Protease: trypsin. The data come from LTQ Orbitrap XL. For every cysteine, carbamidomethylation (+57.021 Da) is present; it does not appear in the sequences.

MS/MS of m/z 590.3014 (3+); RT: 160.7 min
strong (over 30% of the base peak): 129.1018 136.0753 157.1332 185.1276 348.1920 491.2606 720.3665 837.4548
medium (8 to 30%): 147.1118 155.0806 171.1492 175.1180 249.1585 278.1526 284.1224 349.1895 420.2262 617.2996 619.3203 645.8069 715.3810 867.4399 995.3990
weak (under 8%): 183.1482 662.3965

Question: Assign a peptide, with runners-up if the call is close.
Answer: {"IAYLGPEGTFTQAAAMK": "99%"}

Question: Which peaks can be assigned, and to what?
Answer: immonium Y at 136.0753, y7 at 720.3665, b2 at 185.1276, y1-H2O at 129.1018, y5 at 491.2606, b3 at 348.1920, a2 at 157.1332, y8 at 867.4399, y3 at 349.1895, y6 at 619.3203, y1 at 147.1118, int(GP) at 155.0806, int(GPE) at 284.1224, y2 at 278.1526, y13-H2O(2+) at 645.8069, y4 at 420.2262, y12-H2O(2+) at 617.2996

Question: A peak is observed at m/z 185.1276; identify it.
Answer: m/z 185.1276, ion b2, the first 2 residues (IA), charge 1+.